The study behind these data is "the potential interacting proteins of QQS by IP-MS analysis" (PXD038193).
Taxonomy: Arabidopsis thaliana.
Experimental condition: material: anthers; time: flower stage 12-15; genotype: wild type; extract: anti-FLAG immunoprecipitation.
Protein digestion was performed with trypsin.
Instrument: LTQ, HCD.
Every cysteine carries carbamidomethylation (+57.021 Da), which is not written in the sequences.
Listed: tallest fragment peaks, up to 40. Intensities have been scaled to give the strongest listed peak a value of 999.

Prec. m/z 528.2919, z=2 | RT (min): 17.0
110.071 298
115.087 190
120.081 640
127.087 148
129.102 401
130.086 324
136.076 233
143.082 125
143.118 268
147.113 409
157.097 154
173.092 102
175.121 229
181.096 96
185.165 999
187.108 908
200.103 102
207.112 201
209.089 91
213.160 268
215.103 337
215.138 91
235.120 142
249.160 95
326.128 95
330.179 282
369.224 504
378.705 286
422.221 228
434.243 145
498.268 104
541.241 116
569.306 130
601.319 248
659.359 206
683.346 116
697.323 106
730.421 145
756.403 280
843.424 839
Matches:
1. LVGANPDEIK: fairly high, 90%
PTMs: none
Formula: C46H78N12O16
Theoretical neutral mass: 1054.5659 Da
Precursor error: +3.2 ppm
Explained intensity: 33%
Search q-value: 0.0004
Protein's organism: Arabidopsis thaliana
Precursor neutral mass: 1054.569 Da
Ions assigned: 147.113 (y1), 601.319 (y5), 843.424 (y8), 213.160 (b2), 129.102 (y1-H2O), 130.086 (y1-NH3), 185.165 (a2)